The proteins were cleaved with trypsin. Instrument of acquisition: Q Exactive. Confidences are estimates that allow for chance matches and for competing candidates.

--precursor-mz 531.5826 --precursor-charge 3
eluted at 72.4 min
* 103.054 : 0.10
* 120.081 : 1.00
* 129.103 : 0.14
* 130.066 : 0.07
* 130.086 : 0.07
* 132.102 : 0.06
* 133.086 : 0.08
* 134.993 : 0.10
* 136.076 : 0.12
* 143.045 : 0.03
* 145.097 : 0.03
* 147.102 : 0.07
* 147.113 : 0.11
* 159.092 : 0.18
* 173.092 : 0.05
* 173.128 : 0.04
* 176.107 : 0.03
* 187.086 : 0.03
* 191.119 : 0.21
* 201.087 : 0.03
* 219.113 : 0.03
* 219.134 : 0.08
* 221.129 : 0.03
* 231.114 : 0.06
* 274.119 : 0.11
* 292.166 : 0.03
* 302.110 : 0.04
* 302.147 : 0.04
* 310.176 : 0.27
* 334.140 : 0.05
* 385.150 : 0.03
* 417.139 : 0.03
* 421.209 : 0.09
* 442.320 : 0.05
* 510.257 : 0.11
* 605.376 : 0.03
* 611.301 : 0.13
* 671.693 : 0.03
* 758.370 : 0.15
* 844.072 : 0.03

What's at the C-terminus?
K, that is, lysine.

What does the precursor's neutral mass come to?
Multiplying (m/z − 1.00728) by 3 gives a neutral mass of 1591.726 Da.

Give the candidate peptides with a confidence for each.
1. AFDWDTVFTAEYK [99%]

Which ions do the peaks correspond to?
F immonium at 120.081; y2 at 310.176; a2 at 191.119; W immonium at 159.092; y6 at 758.370; y1-H2O at 129.103; y5 at 611.301; Y immonium at 136.076; y1 at 147.113; y4 at 510.257; y3-H2O at 421.209; y1-NH3 at 130.086; internal-TA at 173.092; b3 at 334.140; y2-H2O at 292.166; b2 at 219.113; internal-AE at 201.087; internal-DWD at 417.139; internal-TA-CO at 145.097

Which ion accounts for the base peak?
That's F immonium at m/z 120.081, in other words the immonium ion of phenylalanine.

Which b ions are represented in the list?
b2 and b3.

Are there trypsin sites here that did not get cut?
The peptide contains none.